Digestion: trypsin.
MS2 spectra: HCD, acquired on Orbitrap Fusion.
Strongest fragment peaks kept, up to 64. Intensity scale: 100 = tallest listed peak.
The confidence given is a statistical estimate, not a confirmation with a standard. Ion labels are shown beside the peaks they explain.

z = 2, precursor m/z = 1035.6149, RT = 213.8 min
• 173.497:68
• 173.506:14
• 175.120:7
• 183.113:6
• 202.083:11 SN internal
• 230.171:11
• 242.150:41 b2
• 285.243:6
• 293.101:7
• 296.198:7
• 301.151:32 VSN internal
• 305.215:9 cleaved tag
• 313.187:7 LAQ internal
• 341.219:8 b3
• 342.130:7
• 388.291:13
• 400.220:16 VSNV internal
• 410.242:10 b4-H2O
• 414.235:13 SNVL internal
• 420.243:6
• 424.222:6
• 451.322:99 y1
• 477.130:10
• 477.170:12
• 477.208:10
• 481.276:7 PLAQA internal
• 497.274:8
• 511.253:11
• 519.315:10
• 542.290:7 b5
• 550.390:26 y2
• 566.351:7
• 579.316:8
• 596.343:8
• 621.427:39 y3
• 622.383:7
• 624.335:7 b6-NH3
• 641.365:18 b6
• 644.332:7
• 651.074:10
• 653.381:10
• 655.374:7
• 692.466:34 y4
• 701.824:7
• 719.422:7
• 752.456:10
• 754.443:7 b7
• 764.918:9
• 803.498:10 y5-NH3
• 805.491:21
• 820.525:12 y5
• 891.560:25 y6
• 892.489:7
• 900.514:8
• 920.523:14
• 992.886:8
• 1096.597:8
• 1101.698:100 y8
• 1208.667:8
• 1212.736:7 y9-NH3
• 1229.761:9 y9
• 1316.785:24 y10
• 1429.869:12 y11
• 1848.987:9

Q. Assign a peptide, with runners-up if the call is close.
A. LQVSNVLSQPLAQAAVK(+304.21)
Estimated probability: 99%
Could also be: none

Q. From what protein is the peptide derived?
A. Dolichyl-diphosphooligosaccharide--protein glycosyltransferase subunit 2 (Rpn2, Q9DBG6), residues 290 to 306.